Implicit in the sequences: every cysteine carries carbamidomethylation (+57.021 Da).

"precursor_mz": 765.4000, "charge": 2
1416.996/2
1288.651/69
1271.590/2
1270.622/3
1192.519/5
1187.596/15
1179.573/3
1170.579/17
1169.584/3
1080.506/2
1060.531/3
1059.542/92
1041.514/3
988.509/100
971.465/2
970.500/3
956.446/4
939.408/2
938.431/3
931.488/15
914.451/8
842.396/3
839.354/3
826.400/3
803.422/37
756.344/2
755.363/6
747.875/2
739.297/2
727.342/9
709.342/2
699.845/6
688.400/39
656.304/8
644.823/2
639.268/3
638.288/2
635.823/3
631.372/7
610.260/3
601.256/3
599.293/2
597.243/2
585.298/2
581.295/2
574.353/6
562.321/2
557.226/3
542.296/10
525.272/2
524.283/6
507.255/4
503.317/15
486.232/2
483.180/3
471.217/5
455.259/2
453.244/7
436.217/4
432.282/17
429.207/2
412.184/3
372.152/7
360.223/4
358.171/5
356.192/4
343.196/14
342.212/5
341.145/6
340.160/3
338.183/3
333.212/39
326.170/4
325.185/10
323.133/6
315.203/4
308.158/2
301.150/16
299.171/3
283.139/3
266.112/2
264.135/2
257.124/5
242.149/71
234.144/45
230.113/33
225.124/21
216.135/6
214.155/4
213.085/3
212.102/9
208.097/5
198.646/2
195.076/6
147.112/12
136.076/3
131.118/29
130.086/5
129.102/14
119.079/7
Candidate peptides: {"LQTQAGQDGGAAVVSK": "99%"}
Modifications: none | Matched intensity: 82% | Cleavages seen: 14 of 15 | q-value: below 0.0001 | Neutral mass: 1528.785 Da | Residues whose order the peaks leave open: L1-Q2
Fragment ions: y1 at 147.112, y2 at 234.144, y3 at 333.212, y4 at 432.282, y5 at 503.317, y6 at 574.353, y7 at 631.372, y8 at 688.400, y9 at 803.422, y10 at 931.488, y11 at 988.509, y12 at 1059.542, y13 at 1187.596, y14 at 1288.651, y14++ at 644.823, b2 at 242.149, b3 at 343.196, b5 at 542.296, b8 at 842.396, b10 at 956.446, y1-H2O at 129.102, y1-NH3 at 130.086, y2-H2O at 216.135, y10-NH3 at 914.451, y11-H2O at 970.500, y11-NH3 at 971.465, y12-H2O at 1041.514, y13-H2O at 1169.584, y13-NH3 at 1170.579, y13-H2O++ at 585.298, y14-H2O at 1270.622, y14-H2O++ at 635.823, y15-H2O++ at 699.845, b2-NH3 at 225.124, b3-H2O at 325.185, b3-NH3 at 326.170, b4-H2O at 453.244, b5-H2O at 524.283, b5-NH3 at 525.272, b6-H2O at 581.295, b10-H2O at 938.431, b10-NH3 at 939.408, b12-H2O at 1080.506, b13-H2O at 1179.573, a2 at 214.155, a3 at 315.203, QT-H2O internal at 212.102, QT internal at 230.113, QAG internal at 257.124, TQA-H2O internal at 283.139, GAAV internal at 299.171, TQA internal at 301.150, QTQ-H2O internal at 340.160, QTQ internal at 358.171, AGQD internal at 372.152, QTQA internal at 429.207

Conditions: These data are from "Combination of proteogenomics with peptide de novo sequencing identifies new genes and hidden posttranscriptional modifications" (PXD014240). The biological material was derived from Sordaria macrospora. Sample conditions: strain: R19027 (wild type); genotype: wild type; genome: PRJNA391581; material: mycelium; time: 7 days; medium: BMM liquid medium; method: trypsin digestion, pH 8. Digestion was done with trypsin.